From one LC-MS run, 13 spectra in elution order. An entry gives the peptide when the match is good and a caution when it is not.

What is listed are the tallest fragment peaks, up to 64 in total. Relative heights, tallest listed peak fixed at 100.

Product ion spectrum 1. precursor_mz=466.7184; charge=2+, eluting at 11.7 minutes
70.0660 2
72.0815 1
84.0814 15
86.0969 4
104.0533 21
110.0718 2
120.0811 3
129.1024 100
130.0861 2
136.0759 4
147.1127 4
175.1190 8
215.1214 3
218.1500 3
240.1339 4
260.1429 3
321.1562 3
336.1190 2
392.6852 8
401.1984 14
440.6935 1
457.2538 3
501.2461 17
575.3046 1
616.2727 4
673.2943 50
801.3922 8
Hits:
* MKGDYYR | 85%
Modifications: none; Bonds covered: 5 of 6; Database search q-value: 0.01; Neutral mass: 931.422 Da
Explained peaks:
mz,ion
175.1190,y_1
501.2461,y_3
616.2727,y_4
673.2943,y_5
801.3922,y_6
401.1984,y_6 2+
260.1429,b_2
321.1562,y_2-NH3
392.6852,y_6-NH3 2+
336.1190,int(GDY)
84.0814,immonium K-NH3
104.0533,immonium M
136.0759,immonium Y

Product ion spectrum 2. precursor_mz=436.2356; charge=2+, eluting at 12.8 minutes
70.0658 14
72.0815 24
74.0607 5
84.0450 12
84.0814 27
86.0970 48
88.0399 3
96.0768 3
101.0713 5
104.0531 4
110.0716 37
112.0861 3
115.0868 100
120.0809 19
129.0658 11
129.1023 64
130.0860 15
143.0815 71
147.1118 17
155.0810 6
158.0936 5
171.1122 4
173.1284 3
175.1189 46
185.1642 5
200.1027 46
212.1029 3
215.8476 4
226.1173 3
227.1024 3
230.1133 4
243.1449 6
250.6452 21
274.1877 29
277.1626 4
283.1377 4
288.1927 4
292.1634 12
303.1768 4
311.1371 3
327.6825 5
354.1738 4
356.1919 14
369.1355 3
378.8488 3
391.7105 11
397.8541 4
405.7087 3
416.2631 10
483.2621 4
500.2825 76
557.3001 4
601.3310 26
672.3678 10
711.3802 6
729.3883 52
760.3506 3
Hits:
* AAGATPEVR | 95%
Modifications: none; Bonds covered: 6 of 8; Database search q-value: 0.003; Neutral mass: 870.457 Da
Explained peaks:
mz,ion
175.1189,y_1
274.1877,y_2
500.2825,y_4
250.6452,y_4 2+
601.3310,y_5
672.3678,y_6
729.3883,y_7
143.0815,b_2
200.1027,b_3
158.0936,y_1-NH3
292.1634,y_5-H2O 2+
327.6825,y_6-H2O 2+
711.3802,y_7-H2O
356.1919,y_7-H2O 2+
391.7105,y_8-H2O 2+
354.1738,b_5-H2O
115.0868,a_2
101.0713,int(AG-CO)
129.0658,int(AG)
212.1029,int(GAT-H2O)
227.1024,int(PE)
230.1133,int(GAT)
70.0658,immonium P
72.0815,immonium V
74.0607,immonium T
84.0450,immonium E-H2O
112.0861,immonium R-NH3

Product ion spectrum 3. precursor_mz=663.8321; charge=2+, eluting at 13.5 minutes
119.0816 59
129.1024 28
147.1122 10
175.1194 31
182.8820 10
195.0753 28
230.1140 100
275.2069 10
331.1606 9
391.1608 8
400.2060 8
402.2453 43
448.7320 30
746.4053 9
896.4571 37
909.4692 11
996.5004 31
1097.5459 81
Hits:
* TQTSYEDNIKK | 95%
Modifications: none; Bonds covered: 6 of 10; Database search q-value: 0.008; Neutral mass: 1325.650 Da
Explained peaks:
mz,ion
147.1122,y_1
275.2069,y_2
746.4053,y_6
909.4692,y_7
996.5004,y_8
1097.5459,y_9
230.1140,b_2
331.1606,b_3
129.1024,y_1-H2O

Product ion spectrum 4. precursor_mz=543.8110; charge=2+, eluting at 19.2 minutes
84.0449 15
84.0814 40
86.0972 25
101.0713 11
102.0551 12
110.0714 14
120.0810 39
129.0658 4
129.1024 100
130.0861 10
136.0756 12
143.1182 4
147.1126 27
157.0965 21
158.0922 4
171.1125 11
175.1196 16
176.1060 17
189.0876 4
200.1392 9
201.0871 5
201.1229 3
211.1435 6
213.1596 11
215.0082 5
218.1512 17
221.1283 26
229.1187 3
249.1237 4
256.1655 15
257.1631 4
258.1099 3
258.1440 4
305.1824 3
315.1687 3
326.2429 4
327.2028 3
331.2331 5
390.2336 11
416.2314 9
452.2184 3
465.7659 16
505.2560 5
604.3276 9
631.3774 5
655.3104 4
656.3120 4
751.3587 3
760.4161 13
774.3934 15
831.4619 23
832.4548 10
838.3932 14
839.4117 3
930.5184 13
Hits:
* GVVAEIQKDK | 90%
Modifications: none; Bonds covered: 6 of 9; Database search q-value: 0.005; Neutral mass: 1085.607 Da
Explained peaks:
mz,ion
147.1126,y_1
390.2336,y_3
631.3774,y_5
760.4161,y_6
831.4619,y_7
416.2314,y_7 2+
930.5184,y_8
465.7659,y_8 2+
157.0965,b_2
256.1655,b_3
327.2028,b_4
130.0861,y_1-NH3
129.1024,a_2
143.1182,int(VA-CO)
171.1125,int(VA)
201.0871,int(AE)
84.0449,immonium E-H2O
84.0814,immonium K-NH3
86.0972,immonium L/I
101.0713,immonium Q
102.0551,immonium E

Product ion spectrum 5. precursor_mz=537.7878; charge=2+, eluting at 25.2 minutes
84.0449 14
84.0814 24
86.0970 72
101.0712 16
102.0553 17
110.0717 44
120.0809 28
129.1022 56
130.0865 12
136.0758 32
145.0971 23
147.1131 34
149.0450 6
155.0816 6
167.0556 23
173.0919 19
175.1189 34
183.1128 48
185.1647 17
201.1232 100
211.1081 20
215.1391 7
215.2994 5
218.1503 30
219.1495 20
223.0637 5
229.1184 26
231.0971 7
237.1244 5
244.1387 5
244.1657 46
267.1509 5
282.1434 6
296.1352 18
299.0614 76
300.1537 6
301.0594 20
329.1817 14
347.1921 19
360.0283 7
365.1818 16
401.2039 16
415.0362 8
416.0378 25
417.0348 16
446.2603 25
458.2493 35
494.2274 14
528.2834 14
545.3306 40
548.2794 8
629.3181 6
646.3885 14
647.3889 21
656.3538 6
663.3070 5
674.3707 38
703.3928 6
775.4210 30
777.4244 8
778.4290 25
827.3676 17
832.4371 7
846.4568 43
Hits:
* SLEAEVVEAK | 98%
Modifications: none; Bonds covered: 7 of 9; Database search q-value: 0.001; Neutral mass: 1073.561 Da
Explained peaks:
mz,ion
147.1131,y_1
218.1503,y_2
347.1921,y_3
446.2603,y_4
545.3306,y_5
674.3707,y_6
201.1232,b_2
401.2039,b_4
629.3181,b_6
129.1022,y_1-H2O
130.0865,y_1-NH3
329.1817,y_3-H2O
656.3538,y_6-H2O
183.1128,b_2-H2O
282.1434,int(AEV-H2O)
300.1537,int(AEV)
84.0449,immonium E-H2O
84.0814,immonium K-NH3
86.0970,immonium L/I
102.0553,immonium E

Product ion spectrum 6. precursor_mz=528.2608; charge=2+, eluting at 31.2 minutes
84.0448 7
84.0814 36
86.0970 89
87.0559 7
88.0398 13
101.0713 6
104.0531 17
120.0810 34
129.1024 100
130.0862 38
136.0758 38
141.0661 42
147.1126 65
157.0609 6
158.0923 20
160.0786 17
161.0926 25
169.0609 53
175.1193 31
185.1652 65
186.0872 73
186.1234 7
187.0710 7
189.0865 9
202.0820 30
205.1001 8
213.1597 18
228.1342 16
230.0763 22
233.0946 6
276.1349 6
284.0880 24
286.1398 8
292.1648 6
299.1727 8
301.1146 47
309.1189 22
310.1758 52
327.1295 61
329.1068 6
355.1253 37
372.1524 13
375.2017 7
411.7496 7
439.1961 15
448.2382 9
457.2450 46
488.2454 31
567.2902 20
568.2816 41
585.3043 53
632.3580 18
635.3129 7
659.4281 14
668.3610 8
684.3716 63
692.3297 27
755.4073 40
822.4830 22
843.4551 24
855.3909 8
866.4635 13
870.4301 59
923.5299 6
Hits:
* ANDAVQFYK | 99%
Modifications: none; Bonds covered: 7 of 8; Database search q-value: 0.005; Neutral mass: 1054.507 Da
Explained peaks:
mz,ion
147.1126,y_1
310.1758,y_2
457.2450,y_3
585.3043,y_4
684.3716,y_5
755.4073,y_6
870.4301,y_7
186.0872,b_2
301.1146,b_3
372.1524,b_4
129.1024,y_1-H2O
130.0862,y_1-NH3
292.1648,y_2-H2O
567.2902,y_4-H2O
568.2816,y_4-NH3
169.0609,b_2-NH3
284.0880,b_3-NH3
355.1253,b_4-NH3
158.0923,a_2
187.0710,int(DA)
202.0820,int(ND-CO)
228.1342,int(VQ)
230.0763,int(ND)
276.1349,int(QF)
286.1398,int(DAV)
299.1727,int(AVQ)
375.2017,int(VQF)
439.1961,int(QFY)
84.0448,immonium Q-NH3
84.0814,immonium K-NH3
87.0559,immonium N
88.0398,immonium D
101.0713,immonium Q
120.0810,immonium F
136.0758,immonium Y

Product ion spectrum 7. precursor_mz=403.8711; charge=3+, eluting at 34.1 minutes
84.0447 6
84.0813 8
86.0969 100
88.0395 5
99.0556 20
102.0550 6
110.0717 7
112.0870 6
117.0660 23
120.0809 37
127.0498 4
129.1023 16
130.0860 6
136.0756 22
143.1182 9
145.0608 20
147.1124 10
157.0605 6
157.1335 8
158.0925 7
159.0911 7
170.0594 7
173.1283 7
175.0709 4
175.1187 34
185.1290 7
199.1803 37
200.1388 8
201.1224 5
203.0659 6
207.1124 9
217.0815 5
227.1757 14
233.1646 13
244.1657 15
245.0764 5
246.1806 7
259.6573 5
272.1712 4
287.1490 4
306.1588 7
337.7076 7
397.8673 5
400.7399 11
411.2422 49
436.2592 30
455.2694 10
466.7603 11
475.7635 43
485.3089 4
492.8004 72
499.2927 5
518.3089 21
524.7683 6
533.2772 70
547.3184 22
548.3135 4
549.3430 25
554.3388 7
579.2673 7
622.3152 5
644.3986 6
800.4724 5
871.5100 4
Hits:
* GSDEFRPFVR | 95%
Modifications: none; Bonds covered: 6 of 9; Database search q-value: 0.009; Neutral mass: 1208.591 Da
Explained peaks:
mz,ion
175.1187,y_1
518.3089,y_4
259.6573,y_4 2+
337.7076,y_5 2+
411.2422,y_6 2+
475.7635,y_7 2+
533.2772,y_8 2+
145.0608,b_2
158.0925,y_1-NH3
466.7603,y_7-H2O 2+
524.7683,y_8-NH3 2+
127.0498,b_2-H2O
117.0660,a_2
397.8673,precursor-H2O 3+
84.0447,immonium E-H2O
88.0395,immonium D
102.0550,immonium E
112.0870,immonium R-NH3
120.0809,immonium F

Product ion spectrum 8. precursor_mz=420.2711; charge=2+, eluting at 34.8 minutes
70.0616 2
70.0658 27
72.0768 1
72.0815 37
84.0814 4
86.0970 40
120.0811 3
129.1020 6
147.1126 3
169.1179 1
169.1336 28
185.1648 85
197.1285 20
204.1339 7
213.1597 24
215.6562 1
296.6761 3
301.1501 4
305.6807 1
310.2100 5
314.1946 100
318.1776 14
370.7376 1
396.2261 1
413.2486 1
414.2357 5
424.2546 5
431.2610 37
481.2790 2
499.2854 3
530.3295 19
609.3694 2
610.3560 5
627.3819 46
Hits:
* VIPVVQGK | 90%
Modifications: none; Bonds covered: 6 of 7; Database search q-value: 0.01; Neutral mass: 838.528 Da
Explained peaks:
mz,ion
147.1126,y_1
204.1339,y_2
431.2610,y_4
530.3295,y_5
627.3819,y_6
314.1946,y_6 2+
370.7376,y_7 2+
213.1597,b_2
310.2100,b_3
129.1020,y_1-H2O
413.2486,y_4-H2O
414.2357,y_4-NH3
610.3560,y_6-NH3
305.6807,y_6-NH3 2+
185.1648,a_2
169.1336,int(PV-CO)
197.1285,int(PV)
424.2546,int(PVVQ)
481.2790,int(PVVQG)
70.0658,immonium P
72.0815,immonium V
84.0814,immonium K-NH3
86.0970,immonium L/I

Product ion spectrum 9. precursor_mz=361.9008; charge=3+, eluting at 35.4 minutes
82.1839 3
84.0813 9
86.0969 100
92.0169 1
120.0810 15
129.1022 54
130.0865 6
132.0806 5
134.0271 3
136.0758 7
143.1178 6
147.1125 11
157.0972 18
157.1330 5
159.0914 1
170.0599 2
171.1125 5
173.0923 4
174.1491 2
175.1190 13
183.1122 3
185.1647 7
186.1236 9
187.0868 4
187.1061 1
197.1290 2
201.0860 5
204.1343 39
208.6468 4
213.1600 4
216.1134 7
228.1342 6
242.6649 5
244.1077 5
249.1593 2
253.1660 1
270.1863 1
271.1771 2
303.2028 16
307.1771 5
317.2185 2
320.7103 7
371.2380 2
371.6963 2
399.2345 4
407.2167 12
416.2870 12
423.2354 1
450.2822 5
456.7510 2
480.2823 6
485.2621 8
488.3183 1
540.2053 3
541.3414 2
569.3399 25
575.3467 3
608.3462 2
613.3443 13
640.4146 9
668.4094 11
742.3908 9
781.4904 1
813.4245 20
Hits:
* LRELGVLVGK | 95%
Modifications: none; Bonds covered: 6 of 9; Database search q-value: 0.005; Neutral mass: 1082.681 Da
Explained peaks:
mz,ion
147.1125,y_1
204.1343,y_2
303.2028,y_3
416.2870,y_4
208.6468,y_4 2+
399.2345,b_3
569.3399,b_5
668.4094,b_6
781.4904,b_7
129.1022,y_1-H2O
130.0865,y_1-NH3
186.1236,y_2-H2O
187.1061,y_2-NH3
253.1660,b_2-NH3
371.2380,a_3
541.3414,a_5
640.4146,a_6
143.1178,int(LG-CO)
157.0972,int(GV)
171.1125,int(LG)
185.1647,int(VL-CO)
213.1600,int(VL)
84.0813,immonium K-NH3
86.0969,immonium L/I

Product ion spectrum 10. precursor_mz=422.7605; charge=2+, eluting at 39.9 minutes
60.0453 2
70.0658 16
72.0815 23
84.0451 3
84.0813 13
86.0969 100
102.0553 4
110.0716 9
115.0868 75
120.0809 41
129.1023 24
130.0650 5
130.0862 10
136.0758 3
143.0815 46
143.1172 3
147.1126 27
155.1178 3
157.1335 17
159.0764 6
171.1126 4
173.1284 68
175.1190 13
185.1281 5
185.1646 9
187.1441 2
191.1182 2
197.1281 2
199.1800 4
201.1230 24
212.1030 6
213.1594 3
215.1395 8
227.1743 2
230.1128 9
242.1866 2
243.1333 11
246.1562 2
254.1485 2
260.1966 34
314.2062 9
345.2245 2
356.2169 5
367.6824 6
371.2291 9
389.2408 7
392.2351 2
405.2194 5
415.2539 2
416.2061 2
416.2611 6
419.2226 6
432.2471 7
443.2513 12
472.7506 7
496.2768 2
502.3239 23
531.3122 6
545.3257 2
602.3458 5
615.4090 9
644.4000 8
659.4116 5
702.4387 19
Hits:
* TVAAIELK | 60%
* TVLVGDIK | 20%
More than one peptide fits the precursor and some of the fragments.
Neutral mass: 843.506 Da
Explained peaks (first sequence):
mz,ion
147.1126,y_1
260.1966,y_2
389.2408,y_3
502.3239,y_4
644.4000,y_6
201.1230,b_2
129.1023,y_1-H2O
130.0862,y_1-NH3
242.1866,y_2-H2O
371.2291,y_3-H2O
254.1485,b_3-H2O
173.1284,a_2
115.0868,int(AA-CO)
143.0815,int(AA)
143.1172,int(VA-CO)
157.1335,int(AI-CO)
171.1126,int(VA)
185.1281,int(AI)
215.1395,int(IE-CO)
243.1333,int(IE)
356.2169,int(IEL)
72.0815,immonium V
84.0451,immonium E-H2O
84.0813,immonium K-NH3
86.0969,immonium L/I
102.0553,immonium E

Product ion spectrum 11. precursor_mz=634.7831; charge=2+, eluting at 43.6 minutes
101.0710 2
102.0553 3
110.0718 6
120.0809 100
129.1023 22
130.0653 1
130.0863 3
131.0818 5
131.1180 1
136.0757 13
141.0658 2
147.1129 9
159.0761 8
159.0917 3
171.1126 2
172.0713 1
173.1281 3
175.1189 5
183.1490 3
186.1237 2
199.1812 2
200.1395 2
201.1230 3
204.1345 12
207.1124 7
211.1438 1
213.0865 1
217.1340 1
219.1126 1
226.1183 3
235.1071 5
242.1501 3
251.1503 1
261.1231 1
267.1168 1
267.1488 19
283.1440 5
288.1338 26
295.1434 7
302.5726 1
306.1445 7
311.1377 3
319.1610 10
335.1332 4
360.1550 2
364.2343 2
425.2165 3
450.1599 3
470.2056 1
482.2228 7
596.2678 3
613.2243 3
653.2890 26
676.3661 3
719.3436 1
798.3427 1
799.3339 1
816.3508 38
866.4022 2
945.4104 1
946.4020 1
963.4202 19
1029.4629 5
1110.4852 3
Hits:
* AFSFYGNYDGK | 75%
Neutral mass: 1267.552 Da
Explained peaks:
mz,ion
147.1129,y_1
204.1345,y_2
319.1610,y_3
482.2228,y_4
596.2678,y_5
653.2890,y_6
816.3508,y_7
963.4202,y_8
219.1126,b_2
306.1445,b_3
129.1023,y_1-H2O
130.0863,y_1-NH3
186.1237,y_2-H2O
798.3427,y_7-H2O
945.4104,y_8-H2O
946.4020,y_8-NH3
288.1338,b_3-H2O
172.0713,int(GN)
207.1124,int(FS-CO)
235.1071,int(FS)
283.1440,int(FY-CO)
311.1377,int(FY)
335.1332,int(YGN)
450.1599,int(GNYD)
120.0809,immonium F
136.0757,immonium Y

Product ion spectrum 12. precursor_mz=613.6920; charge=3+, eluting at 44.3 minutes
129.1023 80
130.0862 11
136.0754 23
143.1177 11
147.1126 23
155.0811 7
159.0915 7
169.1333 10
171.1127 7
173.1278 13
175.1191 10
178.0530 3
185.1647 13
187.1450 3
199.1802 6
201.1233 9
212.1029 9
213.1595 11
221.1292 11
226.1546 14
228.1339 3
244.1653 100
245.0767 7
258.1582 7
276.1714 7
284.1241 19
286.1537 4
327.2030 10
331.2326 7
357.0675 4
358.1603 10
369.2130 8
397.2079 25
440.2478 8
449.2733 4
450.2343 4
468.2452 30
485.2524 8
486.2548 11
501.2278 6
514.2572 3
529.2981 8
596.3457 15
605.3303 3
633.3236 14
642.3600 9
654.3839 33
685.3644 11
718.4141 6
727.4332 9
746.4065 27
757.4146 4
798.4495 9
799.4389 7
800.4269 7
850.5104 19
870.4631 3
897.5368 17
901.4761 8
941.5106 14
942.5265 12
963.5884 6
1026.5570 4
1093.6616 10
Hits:
* FKDEIIPVPTKIVDPK | 90%
Modifications: none; Bonds covered: 6 of 15; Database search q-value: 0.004; Neutral mass: 1838.054 Da
Explained peaks:
mz,ion
147.1126,y_1
244.1653,y_2
897.5368,y_8
449.2733,y_8 2+
1093.6616,y_10
276.1714,b_2
633.3236,b_5
746.4065,b_6
942.5265,b_8
798.4495,b_14 2+
129.1023,y_1-H2O
130.0862,y_1-NH3
226.1546,y_2-H2O
440.2478,y_4-H2O
258.1582,b_2-H2O
605.3303,a_5
718.4141,a_6
327.2030,int(PTK)
358.1603,int(DEI)
486.2548,int(KDEI)
654.3839,int(PTKIVD)

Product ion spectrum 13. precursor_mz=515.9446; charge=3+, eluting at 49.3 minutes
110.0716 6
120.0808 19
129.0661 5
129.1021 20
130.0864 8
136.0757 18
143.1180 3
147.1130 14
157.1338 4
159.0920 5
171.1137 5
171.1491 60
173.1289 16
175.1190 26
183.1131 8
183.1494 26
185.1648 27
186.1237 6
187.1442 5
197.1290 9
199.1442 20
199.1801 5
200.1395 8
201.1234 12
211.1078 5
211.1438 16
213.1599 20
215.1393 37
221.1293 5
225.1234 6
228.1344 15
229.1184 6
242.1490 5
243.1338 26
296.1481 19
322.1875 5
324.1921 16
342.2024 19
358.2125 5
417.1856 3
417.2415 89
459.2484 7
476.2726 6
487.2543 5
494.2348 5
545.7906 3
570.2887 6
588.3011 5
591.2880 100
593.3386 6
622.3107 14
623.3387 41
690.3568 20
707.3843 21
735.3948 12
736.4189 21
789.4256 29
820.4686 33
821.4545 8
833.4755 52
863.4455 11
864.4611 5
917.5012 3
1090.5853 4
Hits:
* LNVENIQIYHFR | 99%
Modifications: none; Bonds covered: 9 of 11; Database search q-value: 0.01; Neutral mass: 1544.812 Da
Explained peaks:
mz,ion
175.1190,y_1
322.1875,y_2
459.2484,y_3
622.3107,y_4
735.3948,y_5
863.4455,y_6
1090.5853,y_8
545.7906,y_8 2+
228.1344,b_2
570.2887,b_5
211.1078,b_2-NH3
200.1395,a_2
110.0716,immonium H
120.0808,immonium F
136.0757,immonium Y

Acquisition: Enzyme: trypsin. Mass spectrometer: Q Exactive HF.